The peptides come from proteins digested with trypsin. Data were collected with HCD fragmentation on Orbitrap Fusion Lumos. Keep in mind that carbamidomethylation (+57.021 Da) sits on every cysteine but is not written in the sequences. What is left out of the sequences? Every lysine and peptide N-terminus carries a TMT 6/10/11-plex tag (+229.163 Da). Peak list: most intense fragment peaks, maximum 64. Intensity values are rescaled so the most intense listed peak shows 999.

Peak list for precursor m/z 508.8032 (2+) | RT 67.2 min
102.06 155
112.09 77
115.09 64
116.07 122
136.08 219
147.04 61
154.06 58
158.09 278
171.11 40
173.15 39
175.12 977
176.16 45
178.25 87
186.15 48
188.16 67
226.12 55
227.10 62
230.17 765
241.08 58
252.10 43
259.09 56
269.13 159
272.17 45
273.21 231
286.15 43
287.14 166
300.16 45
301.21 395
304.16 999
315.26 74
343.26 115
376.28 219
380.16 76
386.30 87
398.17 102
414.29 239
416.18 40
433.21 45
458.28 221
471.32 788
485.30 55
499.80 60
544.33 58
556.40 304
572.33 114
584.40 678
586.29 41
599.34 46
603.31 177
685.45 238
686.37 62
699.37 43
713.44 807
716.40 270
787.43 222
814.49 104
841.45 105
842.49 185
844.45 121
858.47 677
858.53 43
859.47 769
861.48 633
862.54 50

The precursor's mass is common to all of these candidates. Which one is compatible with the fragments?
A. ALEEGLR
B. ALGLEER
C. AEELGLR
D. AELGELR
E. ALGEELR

B fits best. Matched b and y ions stand at 6 for A, 11 for B, 4 for C, 4 for D and 7 for E.

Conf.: 0.99
What each peak is:
- y(1), 175.12
- y(2), 304.16
- y(3), 433.21
- y(5), 603.31
- y(6), 716.40
- b(1), 301.21
- b(2), 414.29
- b(3), 471.32
- b(4), 584.40
- b(5), 713.44
- b(6), 842.49
- y(1)-17, 158.09
- y(2)-18, 286.15
- y(2)-17, 287.14
- y(3)-17, 416.18
- y(5)-17, 586.29
- y(6)-17, 699.37
- a(1), 273.21
- a(2), 386.30
- a(4), 556.40
- a(5), 685.45
- a(6), 814.49
- prec-18(2+), 499.80
- int LG, 171.11
- int EE-18, 241.08
- int EE, 259.09
- int GLE, 300.16
- Imm-E, 102.06
- Imm-R-17, 112.09
- intact tag, 230.17